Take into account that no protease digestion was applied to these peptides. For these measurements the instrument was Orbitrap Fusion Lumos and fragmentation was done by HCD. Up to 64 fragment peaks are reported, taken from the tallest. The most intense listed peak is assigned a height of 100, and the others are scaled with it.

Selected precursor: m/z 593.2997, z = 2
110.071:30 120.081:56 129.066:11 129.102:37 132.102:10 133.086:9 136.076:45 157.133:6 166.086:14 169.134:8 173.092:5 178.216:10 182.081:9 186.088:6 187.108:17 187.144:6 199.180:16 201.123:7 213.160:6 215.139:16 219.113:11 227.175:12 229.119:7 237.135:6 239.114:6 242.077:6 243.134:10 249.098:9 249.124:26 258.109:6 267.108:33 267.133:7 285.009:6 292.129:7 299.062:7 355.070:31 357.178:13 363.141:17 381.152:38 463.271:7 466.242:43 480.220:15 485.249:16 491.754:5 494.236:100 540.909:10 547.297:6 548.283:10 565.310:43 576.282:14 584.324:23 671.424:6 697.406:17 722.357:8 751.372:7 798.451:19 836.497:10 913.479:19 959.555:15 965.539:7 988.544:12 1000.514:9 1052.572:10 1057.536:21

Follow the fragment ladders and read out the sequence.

For precursor m/z 593.2997 and charge 2+: neutral mass 1184.585 Da.

y fragments, read from the C-terminus, starting with one water and one proton (19.018):
y1 166.086: +147.068 = F
y3 485.249: +319.163 = a gap (could be R + Y, in either order)
y4 584.324: +99.075 = V
y5 697.406: +113.082 = L/I
y6 798.451: +101.045 = T
y7 913.479: +115.028 = D
y8 1000.514: +87.035 = S
y9 1057.536: +57.022 = G
Delta (MH+ - last y): 128.06 = a gap (could be Q, or A + G, in either order)

The b series goes from the N-terminus, and its starting value is a proton (1.007):
b ion 129.066: +128.059 = a gap (could be Q, or A + G, in either order)
b ion 186.088: +57.022 = G

These steps get as far as [gap 128.059]GSDTLV[gap 319.163]F, leaving the gaps open. Each L may be isoleucine.

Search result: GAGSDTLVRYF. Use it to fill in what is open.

128.059 Da is GA, whose residues add up to 128.059.
319.163 Da is RY, whose residues add up to 319.164.
The peptide's calculated mass is 1184.583 Da.

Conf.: 99%
What each peak is:
m/z 166.09: y1
m/z 485.25: y3
m/z 584.32: y4
m/z 697.41: y5
m/z 798.45: y6
m/z 913.48: y7
m/z 1000.51: y8
m/z 1057.54: y9
m/z 129.07: b2
m/z 186.09: b3
m/z 491.75: y8-18(2+)
m/z 120.08: imm(F)
m/z 136.08: imm(Y)